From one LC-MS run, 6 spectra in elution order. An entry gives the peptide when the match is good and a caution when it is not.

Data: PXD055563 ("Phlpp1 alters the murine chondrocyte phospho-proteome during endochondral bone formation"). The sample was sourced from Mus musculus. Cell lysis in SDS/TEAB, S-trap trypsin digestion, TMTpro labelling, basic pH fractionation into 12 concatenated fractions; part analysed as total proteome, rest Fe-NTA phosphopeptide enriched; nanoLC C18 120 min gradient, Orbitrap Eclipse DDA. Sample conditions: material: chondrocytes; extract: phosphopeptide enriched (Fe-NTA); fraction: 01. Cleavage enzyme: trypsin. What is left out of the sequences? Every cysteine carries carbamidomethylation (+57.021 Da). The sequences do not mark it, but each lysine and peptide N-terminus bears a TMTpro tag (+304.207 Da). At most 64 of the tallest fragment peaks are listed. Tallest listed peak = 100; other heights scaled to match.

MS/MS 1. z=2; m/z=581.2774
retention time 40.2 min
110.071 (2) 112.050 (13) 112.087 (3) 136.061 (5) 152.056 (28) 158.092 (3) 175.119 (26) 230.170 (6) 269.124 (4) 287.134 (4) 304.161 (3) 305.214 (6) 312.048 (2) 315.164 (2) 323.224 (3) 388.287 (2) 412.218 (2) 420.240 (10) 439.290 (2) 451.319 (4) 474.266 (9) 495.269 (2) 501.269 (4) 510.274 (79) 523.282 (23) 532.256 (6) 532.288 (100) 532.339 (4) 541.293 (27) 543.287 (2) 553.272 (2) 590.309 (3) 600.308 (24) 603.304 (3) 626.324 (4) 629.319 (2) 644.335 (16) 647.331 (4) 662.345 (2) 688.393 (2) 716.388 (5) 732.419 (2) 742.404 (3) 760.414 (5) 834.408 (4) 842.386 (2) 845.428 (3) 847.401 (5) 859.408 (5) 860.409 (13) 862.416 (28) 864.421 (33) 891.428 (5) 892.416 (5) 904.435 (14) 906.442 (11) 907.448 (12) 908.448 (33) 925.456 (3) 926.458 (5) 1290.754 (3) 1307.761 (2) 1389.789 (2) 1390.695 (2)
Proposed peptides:
1. DTS(+79.97)GLER	high
2. DT(+79.97)SGLER	very low
Positional isomers that this scan does not fully resolve.
Calculated monoisotopic mass: 1160.5399 Da
Precursor mass error: +0.3 ppm
Explained intensity: 30%
Labelled peaks, assuming the first: 112.087 R-NH3 immonium, 158.092 y1-NH3, 175.119 y1, 287.134 y2-NH3, 304.161 y2, 305.214 whole tag, 420.240 b1, 474.266 y4, 532.288 precursor-H3PO4²⁺, 543.287 y5-H3PO4, 590.309 b3-H3PO4, 644.335 y6-H3PO4, 647.331 b4-H3PO4, 760.414 b5-H3PO4

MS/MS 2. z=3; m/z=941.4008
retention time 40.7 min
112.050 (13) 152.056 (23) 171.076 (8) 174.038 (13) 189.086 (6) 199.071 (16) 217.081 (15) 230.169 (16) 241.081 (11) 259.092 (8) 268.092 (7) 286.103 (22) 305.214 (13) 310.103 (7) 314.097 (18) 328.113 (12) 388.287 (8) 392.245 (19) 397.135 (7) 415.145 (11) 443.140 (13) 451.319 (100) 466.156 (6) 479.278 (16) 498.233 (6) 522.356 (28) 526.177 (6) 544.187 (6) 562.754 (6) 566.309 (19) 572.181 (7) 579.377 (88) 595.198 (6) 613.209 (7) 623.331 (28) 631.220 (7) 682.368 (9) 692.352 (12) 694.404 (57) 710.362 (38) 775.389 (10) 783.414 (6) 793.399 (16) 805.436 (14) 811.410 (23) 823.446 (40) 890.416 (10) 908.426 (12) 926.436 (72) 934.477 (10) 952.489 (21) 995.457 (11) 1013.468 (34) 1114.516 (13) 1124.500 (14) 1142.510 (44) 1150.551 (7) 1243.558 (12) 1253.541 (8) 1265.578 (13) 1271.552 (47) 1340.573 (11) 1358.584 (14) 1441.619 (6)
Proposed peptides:
1. SSSGSTDSEESTDS(+79.97)EEEDGAK	high
Calculated monoisotopic mass: 2821.1795 Da
Precursor mass error: +0.4 ppm
Explained intensity: 79%
Labelled peaks: 171.076 internal ST-H2O, 189.086 internal ST, 199.071 internal TD-H2O, 217.081 internal TD, 241.081 internal EE-H2O, 259.092 internal EE, 305.214 whole tag, 392.245 b1, 451.319 y1, 479.278 b2, 522.356 y2, 566.309 b3, 579.377 y3, 623.331 b4, 682.368 a5, 692.352 b5-H2O, 694.404 y4, 710.362 b5, 783.414 a6, 793.399 b6-H2O, 805.436 y5-H2O, 811.410 b6, 823.446 y5, 908.426 b7-H2O, 926.436 b7, 934.477 y6-H2O, 952.489 y6, 995.457 b8-H2O, 1013.468 b8, 1114.516 a9, 1124.500 b9-H2O, 1142.510 b9, 1150.551 y8-H3PO4, 1243.558 a10, 1253.541 b10-H2O, 1265.578 y9-H3PO4, 1271.552 b10, 1340.573 b11-H2O, 1358.584 b11, 1441.619 b12-H2O

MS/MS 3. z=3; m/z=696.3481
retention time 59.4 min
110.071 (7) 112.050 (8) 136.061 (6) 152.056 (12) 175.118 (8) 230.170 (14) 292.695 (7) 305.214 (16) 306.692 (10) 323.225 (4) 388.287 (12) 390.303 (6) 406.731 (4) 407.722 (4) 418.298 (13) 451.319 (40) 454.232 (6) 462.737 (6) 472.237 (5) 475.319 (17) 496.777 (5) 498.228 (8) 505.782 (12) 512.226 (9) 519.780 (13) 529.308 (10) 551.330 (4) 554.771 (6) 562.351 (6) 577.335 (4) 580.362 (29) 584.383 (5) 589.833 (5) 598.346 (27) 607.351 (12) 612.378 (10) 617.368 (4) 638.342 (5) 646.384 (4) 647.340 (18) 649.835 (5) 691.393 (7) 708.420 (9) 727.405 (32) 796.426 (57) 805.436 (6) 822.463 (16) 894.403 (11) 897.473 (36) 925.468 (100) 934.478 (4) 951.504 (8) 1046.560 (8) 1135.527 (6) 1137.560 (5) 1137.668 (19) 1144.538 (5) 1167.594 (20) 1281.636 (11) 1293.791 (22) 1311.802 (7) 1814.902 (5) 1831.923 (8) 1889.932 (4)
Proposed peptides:
1. IGHDS(+79.97)ELENQEK	very high
Calculated monoisotopic mass: 2086.0229 Da
Precursor mass error: -0.2 ppm
Explained intensity: 57%
Labelled peaks: 110.071 H immonium, 305.214 whole tag, 306.692 b3²⁺, 390.303 a1, 418.298 b1, 451.319 y1, 475.319 b2, 512.226 b6²⁺, 519.780 b7-H3PO4²⁺, 562.351 y2-H2O, 580.362 y2, 584.383 a3, 612.378 b3, 691.393 y3-NH3, 708.420 y3, 727.405 b4, 796.426 b5-H3PO4, 805.436 y4-NH3, 822.463 y4, 894.403 b5, 925.468 b6-H3PO4, 934.478 y5-NH3, 951.504 y5, 1167.594 b8-H3PO4, 1281.636 b9-H3PO4

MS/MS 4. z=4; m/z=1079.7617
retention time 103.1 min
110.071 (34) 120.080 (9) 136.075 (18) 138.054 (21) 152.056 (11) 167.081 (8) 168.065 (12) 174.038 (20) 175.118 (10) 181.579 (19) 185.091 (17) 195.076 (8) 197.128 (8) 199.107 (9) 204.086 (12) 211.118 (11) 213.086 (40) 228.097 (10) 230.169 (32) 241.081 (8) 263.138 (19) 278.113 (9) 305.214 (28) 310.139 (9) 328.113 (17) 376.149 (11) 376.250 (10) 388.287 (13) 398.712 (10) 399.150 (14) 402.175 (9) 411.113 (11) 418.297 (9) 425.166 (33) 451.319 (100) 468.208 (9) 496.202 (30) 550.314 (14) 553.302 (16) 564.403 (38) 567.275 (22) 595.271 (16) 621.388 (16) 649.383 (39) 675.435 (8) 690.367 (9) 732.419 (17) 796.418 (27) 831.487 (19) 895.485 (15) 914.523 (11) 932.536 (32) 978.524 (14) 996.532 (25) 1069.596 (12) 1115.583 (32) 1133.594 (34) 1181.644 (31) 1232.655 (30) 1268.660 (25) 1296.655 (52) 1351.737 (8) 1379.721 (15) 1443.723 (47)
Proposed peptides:
1. GTSVM(+15.99)VTHYFLPPDDAVQS(+79.97)DDDSGTVPDYNQLK	very low
2. GTSVM(+15.99)VTHYFLPPDDAVQSDDDS(+79.97)GTVPDYNQLK	very low
3. GTSVM(+15.99)VTHYFLPPDDAVQSDDDSGT(+79.97)VPDYNQLK	very low
Positional isomers that this scan does not fully resolve.
Labelled peaks, assuming the first: 110.071 H immonium, 120.080 F immonium, 136.075 Y immonium, 185.091 internal PD-CO, 197.128 internal VP, 213.086 internal PD, 278.113 internal YN, 305.214 whole tag, 310.139 internal PPD, 328.113 internal PDD, 376.149 internal PDY, 399.150 internal PDDA, 402.175 internal THY, 425.166 internal PPDD, 451.319 y1, 496.202 internal PPDDA, 550.314 b3, 564.403 y2, 595.271 internal PPDDAV, 621.388 a4, 649.383 b4, 675.435 y3-NH3, 732.419 b5-CH4SO, 796.418 b5, 831.487 b6-CH4SO, 895.485 b6, 932.536 b7-CH4SO, 978.524 b7-H2O, 996.532 b7, 1069.596 b8-CH4SO, 1115.583 b8-H2O, 1133.594 b8, 1181.644 y7, 1232.655 b9-CH4SO, 1268.660 a9, 1296.655 b9, 1379.721 b10-CH4SO, 1443.723 b10

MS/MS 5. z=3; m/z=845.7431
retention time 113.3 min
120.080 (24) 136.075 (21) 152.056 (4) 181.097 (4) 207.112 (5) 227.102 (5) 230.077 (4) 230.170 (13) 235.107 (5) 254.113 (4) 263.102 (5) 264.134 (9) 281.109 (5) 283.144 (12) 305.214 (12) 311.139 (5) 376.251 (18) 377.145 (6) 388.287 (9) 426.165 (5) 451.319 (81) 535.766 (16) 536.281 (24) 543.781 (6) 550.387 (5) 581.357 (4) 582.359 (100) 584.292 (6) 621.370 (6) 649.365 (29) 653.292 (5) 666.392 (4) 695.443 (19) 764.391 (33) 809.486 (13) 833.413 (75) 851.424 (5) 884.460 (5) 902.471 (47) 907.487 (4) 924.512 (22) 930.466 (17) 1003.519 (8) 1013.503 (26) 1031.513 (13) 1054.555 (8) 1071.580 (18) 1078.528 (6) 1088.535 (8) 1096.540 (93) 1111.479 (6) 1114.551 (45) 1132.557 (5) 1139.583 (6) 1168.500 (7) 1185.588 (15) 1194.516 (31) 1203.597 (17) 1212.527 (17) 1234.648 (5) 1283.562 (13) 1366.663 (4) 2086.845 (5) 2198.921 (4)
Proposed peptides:
1. ACLDS(+79.97)PTTAYFDNLMK	high
2. ACLDSPT(+79.97)TAYFDNLMK	very low
Positional isomers that this scan does not fully resolve.
Calculated monoisotopic mass: 2534.2083 Da
Precursor mass error: -0.3 ppm
Explained intensity: 61%
Labelled peaks, assuming the first: 120.080 F immonium, 136.075 Y immonium, 207.112 internal AY-CO, 230.077 internal DN, 235.107 internal AY, 263.102 internal FD, 283.144 internal YF-CO, 305.214 whole tag, 311.139 internal YF, 376.251 b1, 377.145 internal FDN, 426.165 internal YFD, 451.319 y1, 536.281 b2, 582.359 y2, 621.370 a3, 649.365 b3, 695.443 y3, 764.391 b4, 809.486 y4, 833.413 b5-H3PO4, 907.487 y5-NH3, 924.512 y5, 930.466 b6-H3PO4, 1031.513 b7-H3PO4, 1054.555 y6-NH3, 1071.580 y6, 1111.479 b7-H2O, 1132.557 b8-H3PO4, 1203.597 b9-H3PO4, 1212.527 b8-H2O, 1234.648 y7, 1283.562 b9-H2O, 1366.663 b10-H3PO4

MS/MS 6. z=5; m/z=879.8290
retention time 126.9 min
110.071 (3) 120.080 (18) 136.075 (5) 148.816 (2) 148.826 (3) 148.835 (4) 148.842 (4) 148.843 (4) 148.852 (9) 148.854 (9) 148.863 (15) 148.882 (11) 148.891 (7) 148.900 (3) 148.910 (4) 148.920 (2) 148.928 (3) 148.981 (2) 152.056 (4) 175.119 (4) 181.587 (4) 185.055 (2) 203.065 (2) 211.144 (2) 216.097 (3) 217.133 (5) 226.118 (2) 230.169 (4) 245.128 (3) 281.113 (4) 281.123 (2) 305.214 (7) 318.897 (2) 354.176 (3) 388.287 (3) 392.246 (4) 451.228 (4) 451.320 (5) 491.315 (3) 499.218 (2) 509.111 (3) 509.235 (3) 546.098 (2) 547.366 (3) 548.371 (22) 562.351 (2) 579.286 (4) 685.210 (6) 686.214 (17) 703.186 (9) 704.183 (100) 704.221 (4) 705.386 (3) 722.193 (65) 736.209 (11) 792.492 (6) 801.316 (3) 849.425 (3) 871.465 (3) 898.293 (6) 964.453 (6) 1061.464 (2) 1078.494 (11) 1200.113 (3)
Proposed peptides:
1. SVNEDDNPPS(+79.97)PIGGDMMDSLISQLQPPQQQPFPK	low
2. SVNEDDNPPSPIGGDMMDS(+79.97)LISQLQPPQQQPFPK	very low
3. SVNEDDNPPSPIGGDMMDSLIS(+79.97)QLQPPQQQPFPK	very low
Positional isomers that this scan does not fully resolve.
Labelled peaks, assuming the first: 120.080 F immonium, 305.214 whole tag, 392.246 b1, 451.320 y1, 491.315 b2, 548.371 y2, 792.492 y4, 849.425 b5, 964.453 b6, 1061.464 b7-NH3, 1078.494 b7